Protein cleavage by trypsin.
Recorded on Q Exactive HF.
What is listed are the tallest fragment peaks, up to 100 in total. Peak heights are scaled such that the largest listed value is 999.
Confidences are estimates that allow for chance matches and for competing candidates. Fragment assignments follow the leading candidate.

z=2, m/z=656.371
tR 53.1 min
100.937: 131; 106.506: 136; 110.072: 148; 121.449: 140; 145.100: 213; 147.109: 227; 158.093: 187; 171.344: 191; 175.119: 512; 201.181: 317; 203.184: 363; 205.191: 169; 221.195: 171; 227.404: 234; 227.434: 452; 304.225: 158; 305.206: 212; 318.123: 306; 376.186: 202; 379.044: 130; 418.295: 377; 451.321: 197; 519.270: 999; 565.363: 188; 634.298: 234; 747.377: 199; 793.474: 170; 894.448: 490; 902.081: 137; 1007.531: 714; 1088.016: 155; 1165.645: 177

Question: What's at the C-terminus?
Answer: Arginine, written R.

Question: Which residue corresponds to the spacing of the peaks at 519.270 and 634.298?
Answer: They sit 115.028 apart, and that matches aspartate (D) (residue mass 115.027).

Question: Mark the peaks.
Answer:
y1	175.119
y4	519.270
y5	634.298
y6	747.377
y7	894.448
b1	418.295
b2	565.363
b4	793.474
y1-17	158.093
y2-17	318.123
int. FLD	376.186

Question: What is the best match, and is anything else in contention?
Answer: [iTRAQ8plex]-LFLDLAC[Carbamidomethyl]R [firm, 98%]

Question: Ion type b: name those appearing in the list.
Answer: b1, b2 and b4.

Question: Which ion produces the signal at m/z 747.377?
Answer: m/z 747.377 is identified as y6, representing the last 6 residues (LDLACR), charge 1+.

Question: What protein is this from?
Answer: Ras-related protein Rab-30 (A0A8C2RI71), residues 162 to 169 (other genes whose proteins hold it: 3).

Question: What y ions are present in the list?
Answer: y1, y4, y5, y6 and y7.